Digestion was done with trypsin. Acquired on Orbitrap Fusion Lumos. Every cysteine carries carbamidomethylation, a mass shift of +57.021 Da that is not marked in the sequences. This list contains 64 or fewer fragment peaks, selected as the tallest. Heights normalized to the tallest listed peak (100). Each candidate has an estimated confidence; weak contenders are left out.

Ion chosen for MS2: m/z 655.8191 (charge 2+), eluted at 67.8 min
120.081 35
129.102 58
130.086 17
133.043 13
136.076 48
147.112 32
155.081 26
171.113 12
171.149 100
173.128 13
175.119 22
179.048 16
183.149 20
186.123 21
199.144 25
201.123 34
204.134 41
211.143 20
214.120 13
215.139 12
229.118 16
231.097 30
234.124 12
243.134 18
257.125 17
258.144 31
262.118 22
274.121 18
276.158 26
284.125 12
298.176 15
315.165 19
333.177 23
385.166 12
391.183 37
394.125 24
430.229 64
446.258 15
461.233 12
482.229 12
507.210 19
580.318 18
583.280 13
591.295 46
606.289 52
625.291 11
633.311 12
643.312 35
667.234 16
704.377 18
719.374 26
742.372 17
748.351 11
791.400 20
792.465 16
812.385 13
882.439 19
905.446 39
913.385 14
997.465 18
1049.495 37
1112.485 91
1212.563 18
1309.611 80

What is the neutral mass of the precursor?
From (m/z − 1.00728) × 2 we get 1309.624 Da.

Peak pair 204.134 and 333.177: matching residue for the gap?
Gap 129.043: glutamate (E), residue mass 129.043.

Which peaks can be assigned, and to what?
147.112: y1
204.134: y2
333.177: y3
446.258: y4
606.289: y5
719.374: y6
882.439: y7
997.465: y8
1112.485: y9
199.144: b2
129.102: y1-H2O
130.086: y1-NH3
186.123: y2-H2O
315.165: y3-H2O
171.149: a2
394.125: int DDY
507.210: int DDYI
133.043: immonium C(cam)
136.076: immonium Y

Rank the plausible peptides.
VVDDYICIEGK (high)

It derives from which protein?
SHSP domain-containing protein (g.21193, A0A1B6FS92, Cuerna arida), residues 88 to 98 (shared; other genes: 1).

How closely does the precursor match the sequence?
Calc. m/z 655.8185, error +0.9 ppm.

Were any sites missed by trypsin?
The peptide contains none.

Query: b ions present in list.
b2.